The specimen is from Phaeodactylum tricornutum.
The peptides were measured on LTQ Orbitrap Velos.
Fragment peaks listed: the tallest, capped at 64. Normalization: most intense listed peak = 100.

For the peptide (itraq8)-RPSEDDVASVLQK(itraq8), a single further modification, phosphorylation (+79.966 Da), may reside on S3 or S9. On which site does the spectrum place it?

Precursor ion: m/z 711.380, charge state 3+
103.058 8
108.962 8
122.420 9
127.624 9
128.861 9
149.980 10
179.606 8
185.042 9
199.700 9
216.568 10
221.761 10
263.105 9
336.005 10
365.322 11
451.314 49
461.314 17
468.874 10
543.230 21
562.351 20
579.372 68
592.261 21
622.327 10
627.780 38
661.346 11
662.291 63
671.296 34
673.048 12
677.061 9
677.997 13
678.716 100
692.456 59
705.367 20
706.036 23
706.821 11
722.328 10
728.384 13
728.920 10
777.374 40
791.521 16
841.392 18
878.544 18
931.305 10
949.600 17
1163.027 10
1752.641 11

Fits S3, not S9: b7++ at 592.261, b8++ at 627.780 and y5 at 878.544. The peptide is (itraq8)-RPS(ph)EDDVASVLQK(itraq8), with the modification on S3.

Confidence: 0.99
Peak labels: 451.314 is y1, 461.314 is b1, 562.351 is y2-NH3, 579.372 is y2, 592.261 is b7++, 627.780 is b8++, 662.291 is b9-H2O++, 671.296 is b9++, 678.716 is precursor-H3PO4+++, 692.456 is y3, 705.367 is precursor-H2O+++, 728.384 is b11-H3PO4++, 777.374 is b11++, 791.521 is y4, 841.392 is b12++, 878.544 is y5, 949.600 is y6